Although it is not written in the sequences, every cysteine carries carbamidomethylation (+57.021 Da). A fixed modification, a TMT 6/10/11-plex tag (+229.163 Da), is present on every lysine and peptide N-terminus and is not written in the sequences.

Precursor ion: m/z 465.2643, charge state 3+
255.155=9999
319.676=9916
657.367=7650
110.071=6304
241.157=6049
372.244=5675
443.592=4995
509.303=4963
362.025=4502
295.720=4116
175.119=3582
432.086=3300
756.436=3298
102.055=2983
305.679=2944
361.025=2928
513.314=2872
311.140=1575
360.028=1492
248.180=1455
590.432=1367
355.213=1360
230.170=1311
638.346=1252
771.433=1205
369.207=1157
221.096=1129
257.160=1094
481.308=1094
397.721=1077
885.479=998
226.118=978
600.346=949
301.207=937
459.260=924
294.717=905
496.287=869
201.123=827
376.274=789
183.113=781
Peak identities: 175.119 y1, 513.314 y4, 257.160 y4^2+, 600.346 y5, 657.367 y6, 756.436 y7, 885.479 y8, 301.207 b1, 372.244 b2, 509.303 b3, 255.155 b3^2+, 638.346 b4, 319.676 b4^2+, 369.207 b5^2+, 397.721 b6^2+, 496.287 y4-17, 481.308 a3, 459.260 parent-18^3+, 226.118 int. PQ, 102.055 imm. E, 110.071 imm. H, 230.170 cleaved tag
Interpretation: AAHEVGSPQLR
Probability correct: 0.99
Molecular formula: C57[13C]4H101N18[15N]O18 | Theoretical neutral mass: 1392.7677 Da | Bonds covered: 8 of 10 | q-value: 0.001 | Source protein: Xanthine dehydrogenase family protein subunit M (DQK91_14280, A0A6P1ZIL5) | Organism: Oceanidesulfovibrio marinus

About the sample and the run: The sample derives from Oceanidesulfovibrio marinus. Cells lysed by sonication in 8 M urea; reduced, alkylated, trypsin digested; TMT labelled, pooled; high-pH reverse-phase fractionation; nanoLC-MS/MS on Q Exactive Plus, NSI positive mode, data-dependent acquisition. Recorded for this sample: run type: fraction series; strain: CS1; material: cells. Proteolytic enzyme: trypsin. Spectra were acquired by HCD fragmentation; the instrument was Q Exactive Plus.